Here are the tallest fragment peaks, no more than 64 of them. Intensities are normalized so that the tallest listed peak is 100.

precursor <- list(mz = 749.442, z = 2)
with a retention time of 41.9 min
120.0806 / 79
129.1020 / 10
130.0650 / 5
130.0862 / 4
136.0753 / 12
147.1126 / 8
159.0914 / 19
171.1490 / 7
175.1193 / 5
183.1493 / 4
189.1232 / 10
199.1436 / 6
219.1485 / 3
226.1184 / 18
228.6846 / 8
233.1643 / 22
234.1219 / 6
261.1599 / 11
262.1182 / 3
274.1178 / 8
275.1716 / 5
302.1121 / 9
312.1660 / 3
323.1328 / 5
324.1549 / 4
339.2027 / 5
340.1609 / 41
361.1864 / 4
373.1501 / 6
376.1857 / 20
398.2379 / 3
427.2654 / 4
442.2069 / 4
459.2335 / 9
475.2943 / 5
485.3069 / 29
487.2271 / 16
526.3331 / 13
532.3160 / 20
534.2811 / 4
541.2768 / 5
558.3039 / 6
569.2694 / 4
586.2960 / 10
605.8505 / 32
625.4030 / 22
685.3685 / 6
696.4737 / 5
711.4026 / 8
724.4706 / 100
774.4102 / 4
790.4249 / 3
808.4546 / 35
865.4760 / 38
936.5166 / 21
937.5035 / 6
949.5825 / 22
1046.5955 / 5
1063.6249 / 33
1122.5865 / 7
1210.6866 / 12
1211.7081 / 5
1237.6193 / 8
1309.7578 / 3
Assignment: KGQLVVVPQNFVVA, probability 0.99
Modified residues: none
Elemental formula: C70H116N18O18
Theoretical neutral mass: 1496.8715 Da
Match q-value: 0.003
Peptide ends: one end was not made by the enzyme
Fragment assignments:
ion	m/z
b_7	724.4706
Imm-F	120.0806
int(PQN)	340.1609
b_10	1063.6249
b_11^2+	605.8505
b_6	625.4030
b_9	949.5825
b_10^2+	532.3160
int(PQ)	226.1184
int(PQNF)	487.2271
b_5	526.3331
b_11	1210.6866
y_2	189.1232
int(PQNFV)	586.2960
int(VV-CO)	171.1490
int(NF-CO)	234.1219
int(PQNFVV)	685.3685
int(VV)	199.1436
a_7	696.4737
b_9^2+	475.2943
b_10-NH3	1046.5955
b_4	427.2654
int(NFV)	361.1864
y_7	774.4102
b_12	1309.7578
int(NF)	262.1182
int(GQLV)	398.2379

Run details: Peptides were generated by digestion with trypsin. The measurements used Q Exactive HF as the mass spectrometer and HCD for fragmentation.